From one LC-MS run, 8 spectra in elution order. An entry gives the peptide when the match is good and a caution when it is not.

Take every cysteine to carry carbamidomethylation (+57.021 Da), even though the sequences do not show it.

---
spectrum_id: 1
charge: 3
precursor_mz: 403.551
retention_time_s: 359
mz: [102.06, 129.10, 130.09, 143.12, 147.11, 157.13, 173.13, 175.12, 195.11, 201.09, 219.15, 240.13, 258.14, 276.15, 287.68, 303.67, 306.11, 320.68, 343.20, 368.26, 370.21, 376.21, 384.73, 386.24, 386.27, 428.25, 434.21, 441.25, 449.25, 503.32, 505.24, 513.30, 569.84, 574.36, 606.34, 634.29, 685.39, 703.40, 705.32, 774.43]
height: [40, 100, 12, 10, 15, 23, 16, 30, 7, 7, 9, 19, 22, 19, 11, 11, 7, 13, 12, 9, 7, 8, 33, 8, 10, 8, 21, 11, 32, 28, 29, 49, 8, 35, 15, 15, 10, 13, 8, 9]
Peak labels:
y1 +K 147.11
y2 +E 276.15
y4 +VK 503.32
y5 +A 574.36
y5²⁺ 287.68
y6 +E 703.40
y7 +A 774.43
b4 434.21
b5 +A 505.24
b6 +E 634.29
b7 +A 705.32
y1-H2O 129.10
y1-NH3 130.09
y2-H2O 258.14
y3-H2O 386.24
y6-H2O 685.39
y6-H2O²⁺ 343.20
b4-CH4SO 370.21
b5-CH4SO 441.25
internal M[Oxidation]SA 306.11
internal EAVK 428.25
immonium E 102.06
Hits:
1. KM[Oxidation]SAAEAVKEK via the M+1 peak [0.99]
Theoretical neutral mass: 1206.6278 Da
Share of listed intensity explained: 59%
Precursor neutral mass: 1207.631 Da (M+1 peak)
Order not shown by the fragments: K1-A4, V8-K9

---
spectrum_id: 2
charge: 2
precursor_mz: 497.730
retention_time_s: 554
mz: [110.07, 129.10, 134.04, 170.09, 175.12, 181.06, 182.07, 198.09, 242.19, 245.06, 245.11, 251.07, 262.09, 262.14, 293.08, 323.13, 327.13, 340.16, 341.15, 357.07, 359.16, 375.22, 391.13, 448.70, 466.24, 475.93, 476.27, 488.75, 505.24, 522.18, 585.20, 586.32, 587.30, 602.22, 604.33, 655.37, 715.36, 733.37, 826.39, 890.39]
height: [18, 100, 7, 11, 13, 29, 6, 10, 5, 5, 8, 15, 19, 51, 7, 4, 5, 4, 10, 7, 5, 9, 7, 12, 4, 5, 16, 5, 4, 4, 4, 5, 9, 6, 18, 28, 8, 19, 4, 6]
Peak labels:
y1 +D 134.04
y2 +K 262.14
y3 +I 375.22
y4 +T 476.27
y5 +Q 604.33
y6 +E 733.37
b2 +NM[Oxidation] 262.09
b3 +E 391.13
y2-NH3 245.11
y5-H2O 586.32
y5-NH3 587.30
y6-H2O 715.36
b2-CH4SO 198.09
b2-NH3 245.06
b3-CH4SO 327.13
b5-H2O 602.22
internal EQT-H2O 341.15
internal EQT 359.16
Hits:
1. NM[Oxidation]EQTIKD [0.99]
Theoretical neutral mass: 993.4437 Da
Share of listed intensity explained: 42%
Precursor neutral mass: 993.445 Da
Order not shown by the fragments: N1-M2

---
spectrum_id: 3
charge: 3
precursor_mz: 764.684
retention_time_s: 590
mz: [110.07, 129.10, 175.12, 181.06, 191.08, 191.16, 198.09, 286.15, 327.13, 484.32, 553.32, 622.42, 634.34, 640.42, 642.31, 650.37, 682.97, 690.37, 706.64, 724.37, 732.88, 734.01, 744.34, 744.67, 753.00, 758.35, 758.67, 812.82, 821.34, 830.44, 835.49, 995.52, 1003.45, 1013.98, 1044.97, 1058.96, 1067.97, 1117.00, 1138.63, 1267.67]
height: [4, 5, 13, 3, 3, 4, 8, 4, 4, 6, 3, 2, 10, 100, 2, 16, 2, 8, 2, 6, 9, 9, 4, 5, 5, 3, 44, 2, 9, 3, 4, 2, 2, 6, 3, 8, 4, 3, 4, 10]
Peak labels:
y1 +R 175.12
y5 553.32
y6 +P 650.37
y8 +GK 835.49
y9 +C 995.52
y16²⁺ 1003.45
y17²⁺ +E 1067.97
b2 +RE 286.15
b12²⁺ 821.34
b17²⁺ 1058.96
b12-NH3²⁺ 812.82
parent-H2O³⁺ 758.35
parent-NH3³⁺ 758.67
immonium H 110.07
Hits:
1. REREQCCYNCGKPGHLAR via the M+1 peak [0.90]
Theoretical neutral mass: 2290.0266 Da
Share of listed intensity explained: 34%
Precursor neutral mass: 2291.030 Da (M+1 peak)
Order not shown by the fragments: R3-N9, G11-K12, G14-A17

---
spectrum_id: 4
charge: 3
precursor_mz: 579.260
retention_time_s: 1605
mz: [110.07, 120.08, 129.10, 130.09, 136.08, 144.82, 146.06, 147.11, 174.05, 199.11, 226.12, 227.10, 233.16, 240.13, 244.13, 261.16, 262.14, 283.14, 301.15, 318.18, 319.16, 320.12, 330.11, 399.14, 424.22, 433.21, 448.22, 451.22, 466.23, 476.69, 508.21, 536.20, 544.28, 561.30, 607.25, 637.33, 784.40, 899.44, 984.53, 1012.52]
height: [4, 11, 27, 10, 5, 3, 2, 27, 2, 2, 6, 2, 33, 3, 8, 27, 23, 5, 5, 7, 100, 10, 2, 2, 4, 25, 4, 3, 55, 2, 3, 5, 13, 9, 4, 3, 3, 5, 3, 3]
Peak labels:
y1 +K 147.11
y3 +YN 424.22
y5 +NV 637.33
y6 +F 784.40
b3 +M[Oxidation]NH 399.14
b4 +H 536.20
b7²⁺ +PEW[Trp->Kynurenin] 476.69
b9²⁺ +FN 607.25
y1-H2O 129.10
y1-NH3 130.09
y2-NH3 244.13
a4 508.21
immonium H 110.07
immonium F 120.08
immonium Y 136.08
Hits:
1. M[Oxidation]NHHPEW[Trp->Kynurenin]FNVYNK [0.85]
Theoretical neutral mass: 1734.7573 Da
Share of listed intensity explained: 25%
Precursor neutral mass: 1734.758 Da
Order not shown by the fragments: M1-H3, P5-W7, Y11-N12

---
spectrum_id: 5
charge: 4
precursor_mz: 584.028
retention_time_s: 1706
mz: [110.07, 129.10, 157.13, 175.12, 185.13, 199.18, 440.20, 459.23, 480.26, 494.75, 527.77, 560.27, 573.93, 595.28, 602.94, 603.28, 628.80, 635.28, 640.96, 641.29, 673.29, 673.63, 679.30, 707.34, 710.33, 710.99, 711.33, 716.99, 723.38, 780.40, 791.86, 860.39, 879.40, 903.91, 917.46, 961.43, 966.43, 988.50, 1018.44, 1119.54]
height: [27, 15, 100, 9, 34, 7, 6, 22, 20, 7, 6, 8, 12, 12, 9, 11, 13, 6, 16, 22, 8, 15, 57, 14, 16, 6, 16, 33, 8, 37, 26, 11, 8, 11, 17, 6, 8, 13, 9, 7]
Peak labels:
y1 +R 175.12
y4 +FAS 480.26
y5 +D 595.28
y6 +K 723.38
y7 +G 780.40
y8 +H 917.46
y8²⁺ 459.23
y9 +A 988.50
y9²⁺ 494.75
y10 +M 1119.54
y10²⁺ 560.27
y11²⁺ +H 628.80
y12²⁺ +Y 710.33
y13²⁺ +Y 791.86
y14²⁺ +H 860.39
y14³⁺ 573.93
y15²⁺ +S 903.91
y15³⁺ 602.94
y16²⁺ +N[Deamidated] 961.43
y16³⁺ 641.29
y17²⁺ +N 1018.44
y17³⁺ 679.30
y18³⁺ +L 716.99
b2 +AL 185.13
a2 157.13
immonium H 110.07
y15³⁺ isotope 603.28
Hits:
1. ALLNN[Deamidated]SHYYHMAHGKDFASR [0.80]
2. ALLN[Deamidated]NSHYYHMAHGKDFASR [0.15]
Precursor neutral mass: 2332.083 Da

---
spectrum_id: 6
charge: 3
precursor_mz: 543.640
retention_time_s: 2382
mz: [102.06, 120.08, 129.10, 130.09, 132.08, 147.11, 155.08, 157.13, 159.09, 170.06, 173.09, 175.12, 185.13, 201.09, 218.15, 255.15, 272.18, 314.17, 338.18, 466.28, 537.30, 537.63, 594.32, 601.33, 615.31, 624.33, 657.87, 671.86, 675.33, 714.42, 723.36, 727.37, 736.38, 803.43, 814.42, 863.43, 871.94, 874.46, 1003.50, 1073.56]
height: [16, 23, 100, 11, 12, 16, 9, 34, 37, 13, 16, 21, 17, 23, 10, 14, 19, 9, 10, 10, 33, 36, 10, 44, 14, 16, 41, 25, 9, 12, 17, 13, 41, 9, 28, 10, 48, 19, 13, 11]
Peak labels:
y1 +K 147.11
y2 +A 218.15
y9 1073.56
y10²⁺ +K 601.33
y11²⁺ +L 657.87
y12²⁺ +I 714.42
b2 +EA 201.09
b3 +I 314.17
y1-H2O 129.10
y1-NH3 130.09
a1 102.06
a2 173.09
parent-H2O³⁺ 537.30
parent-NH3³⁺ 537.63
Hits:
1. EAILKEAERELQAK via the M+1 peak [0.90]
Theoretical neutral mass: 1626.8941 Da
Share of listed intensity explained: 44%
Precursor neutral mass: 1627.898 Da (M+1 peak)
Order not shown by the fragments: E1-A2, E6-Q12

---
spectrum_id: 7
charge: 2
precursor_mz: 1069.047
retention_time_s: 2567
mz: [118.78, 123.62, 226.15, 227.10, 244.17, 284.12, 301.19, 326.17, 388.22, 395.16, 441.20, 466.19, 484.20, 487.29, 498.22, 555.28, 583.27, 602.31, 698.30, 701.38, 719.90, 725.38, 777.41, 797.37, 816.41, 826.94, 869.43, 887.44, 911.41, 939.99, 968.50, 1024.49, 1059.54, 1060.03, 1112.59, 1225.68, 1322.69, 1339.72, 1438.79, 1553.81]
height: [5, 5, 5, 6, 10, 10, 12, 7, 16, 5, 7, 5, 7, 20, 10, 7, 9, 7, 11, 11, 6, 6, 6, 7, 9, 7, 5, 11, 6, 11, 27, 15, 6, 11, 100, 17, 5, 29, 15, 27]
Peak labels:
y2 +PK 244.17
y3 +G 301.19
y4 +S 388.22
y5 +V 487.29
y6 +D 602.31
y7 +V 701.38
y8 +D 816.41
y9 +A 887.44
y11 +PK 1112.59
y12 +L 1225.68
y13 +N 1339.72
y14 +V 1438.79
y14²⁺ 719.90
y15 +D 1553.81
y15²⁺ 777.41
y16²⁺ +V 826.94
y18²⁺ +PE 939.99
y19²⁺ +G 968.50
b5 484.20
b6 +V 583.27
b7 +D 698.30
b8 +V 797.37
b9 +N 911.41
b10 +L 1024.49
y2-H2O 226.15
y9-H2O 869.43
y13-NH3 1322.69
b5-H2O 466.19
a6 555.28
parent-H2O²⁺ 1059.54
parent-NH3²⁺ 1060.03
internal PE 227.10
internal EGP 284.12
internal PEV 326.17
internal PEVD 441.20
Hits:
1. AEGPEVDVNLPKADVDVSGPK via the M+1 peak [0.99]
Theoretical neutral mass: 2135.0746 Da
Share of listed intensity explained: 94%
Precursor neutral mass: 2136.079 Da (M+1 peak)
Order not shown by the fragments: A1-E2, P4-E5, P11-K12, P20-K21

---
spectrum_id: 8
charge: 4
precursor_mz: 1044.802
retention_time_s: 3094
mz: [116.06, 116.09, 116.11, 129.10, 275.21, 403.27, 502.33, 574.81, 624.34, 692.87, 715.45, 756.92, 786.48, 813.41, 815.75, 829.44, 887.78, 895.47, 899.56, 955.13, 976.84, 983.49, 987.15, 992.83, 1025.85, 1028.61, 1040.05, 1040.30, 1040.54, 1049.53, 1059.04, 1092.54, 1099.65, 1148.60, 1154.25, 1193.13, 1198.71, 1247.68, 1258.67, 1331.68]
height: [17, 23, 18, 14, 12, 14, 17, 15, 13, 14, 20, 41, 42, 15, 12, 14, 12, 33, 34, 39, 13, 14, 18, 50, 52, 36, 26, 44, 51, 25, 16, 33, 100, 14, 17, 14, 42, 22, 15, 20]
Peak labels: -
Hits: not identified
Precursor neutral mass: 4175.179 Da

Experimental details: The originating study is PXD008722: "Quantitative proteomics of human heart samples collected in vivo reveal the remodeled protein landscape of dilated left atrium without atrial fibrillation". The sample was obtained from Homo sapiens. The proteins underwent trypsin digestion. Measured on Q Exactive (HCD).